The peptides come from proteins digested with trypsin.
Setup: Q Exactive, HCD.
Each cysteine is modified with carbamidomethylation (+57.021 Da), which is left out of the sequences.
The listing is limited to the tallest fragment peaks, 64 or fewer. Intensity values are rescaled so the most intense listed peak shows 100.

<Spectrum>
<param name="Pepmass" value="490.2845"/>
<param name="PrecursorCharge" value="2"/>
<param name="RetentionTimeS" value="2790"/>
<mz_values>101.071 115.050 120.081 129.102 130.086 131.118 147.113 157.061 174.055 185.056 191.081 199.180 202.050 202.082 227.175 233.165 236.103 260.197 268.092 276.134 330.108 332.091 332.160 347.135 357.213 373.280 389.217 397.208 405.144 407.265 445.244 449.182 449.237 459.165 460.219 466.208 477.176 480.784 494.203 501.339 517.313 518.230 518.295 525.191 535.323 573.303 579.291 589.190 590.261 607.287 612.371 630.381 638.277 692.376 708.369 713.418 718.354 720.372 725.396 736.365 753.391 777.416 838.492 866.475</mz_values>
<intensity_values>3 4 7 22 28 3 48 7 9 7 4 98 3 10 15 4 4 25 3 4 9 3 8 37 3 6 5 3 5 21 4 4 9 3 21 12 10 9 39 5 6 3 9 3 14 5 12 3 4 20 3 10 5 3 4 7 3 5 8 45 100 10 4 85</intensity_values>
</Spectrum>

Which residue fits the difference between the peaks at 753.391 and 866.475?
The distance between the peaks is 113.084, which fits the residue mass of leucine or isoleucine (L/I), 113.084.

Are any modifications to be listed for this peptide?
Yes, report dioxidation on W3.

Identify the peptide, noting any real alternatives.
{"IIW(diox)QFIK": 0.90}

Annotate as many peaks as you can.
101.071 (immonium Q) | 120.081 (immonium F) | 129.102 (y1-H2O) | 130.086 (y1-NH3) | 147.113 (y1) | 199.180 (a2) | 227.175 (b2) | 260.197 (y2) | 276.134 (int(QF)) | 332.160 (int(IW(diox))) | 347.135 (int(W(diox)Q)) | 389.217 (int(QFI)) | 407.265 (y3) | 445.244 (b3) | 460.219 (int(IW(diox)Q)) | 494.203 (int(W(diox)QF)) | 517.313 (y4-H2O) | 518.295 (y4-NH3) | 535.323 (y4) | 573.303 (b4) | 607.287 (int(IW(diox)QF)) | 692.376 (a5) | 720.372 (b5) | 736.365 (y5-NH3) | 753.391 (y5) | 866.475 (y6)

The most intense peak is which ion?
The ion observed at m/z 753.391 is y5. It represents the last 5 residues (WQFIK), charge 1+.

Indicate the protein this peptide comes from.
Isocitrate dehydrogenase [NADP], mitochondrial (IDH2, P48735), residues 61 to 67.